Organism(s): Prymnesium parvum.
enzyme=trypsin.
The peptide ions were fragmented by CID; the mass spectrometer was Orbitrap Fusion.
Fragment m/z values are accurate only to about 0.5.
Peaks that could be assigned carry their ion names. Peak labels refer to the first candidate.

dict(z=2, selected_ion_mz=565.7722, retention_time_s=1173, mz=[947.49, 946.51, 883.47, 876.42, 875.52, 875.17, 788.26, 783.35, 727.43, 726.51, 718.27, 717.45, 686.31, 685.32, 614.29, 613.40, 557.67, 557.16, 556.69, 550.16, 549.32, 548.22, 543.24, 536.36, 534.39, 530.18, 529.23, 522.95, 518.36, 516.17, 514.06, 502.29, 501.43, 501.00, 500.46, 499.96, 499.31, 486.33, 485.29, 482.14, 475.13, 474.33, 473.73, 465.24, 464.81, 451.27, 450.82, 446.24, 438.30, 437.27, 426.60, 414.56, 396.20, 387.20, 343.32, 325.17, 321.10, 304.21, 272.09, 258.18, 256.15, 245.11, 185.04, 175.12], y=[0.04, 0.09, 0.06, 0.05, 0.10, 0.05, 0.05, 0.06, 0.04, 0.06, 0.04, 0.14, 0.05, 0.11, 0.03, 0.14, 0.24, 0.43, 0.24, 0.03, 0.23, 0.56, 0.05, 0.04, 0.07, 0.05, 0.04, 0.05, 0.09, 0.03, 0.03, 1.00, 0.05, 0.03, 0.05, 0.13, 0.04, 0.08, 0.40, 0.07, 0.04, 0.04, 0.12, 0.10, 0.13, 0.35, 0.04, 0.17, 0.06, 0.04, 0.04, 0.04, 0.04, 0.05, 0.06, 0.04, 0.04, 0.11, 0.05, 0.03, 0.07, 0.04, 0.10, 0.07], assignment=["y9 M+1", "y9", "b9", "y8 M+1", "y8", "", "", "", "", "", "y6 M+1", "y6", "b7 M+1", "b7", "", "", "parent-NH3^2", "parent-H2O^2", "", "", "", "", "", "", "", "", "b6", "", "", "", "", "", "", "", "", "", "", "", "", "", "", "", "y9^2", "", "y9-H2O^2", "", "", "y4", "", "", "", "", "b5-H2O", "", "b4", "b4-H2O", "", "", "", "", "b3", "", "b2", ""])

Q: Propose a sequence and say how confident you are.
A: LAASADRPTND
Estimated confidence: 99%
Could also be: none close

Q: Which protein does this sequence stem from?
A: Holocytochrome c-type synthase (AB1Y20_021323, A0AB34JKY1), residues 297 to 307.

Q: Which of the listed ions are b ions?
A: b2, b3, b4, b6, b7 and b9.

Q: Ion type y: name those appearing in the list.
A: y4, y6, y8 and y9.

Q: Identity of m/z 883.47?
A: That's b9 at m/z 883.47, in other words the first 9 residues (LAASADRPT), charge 1+.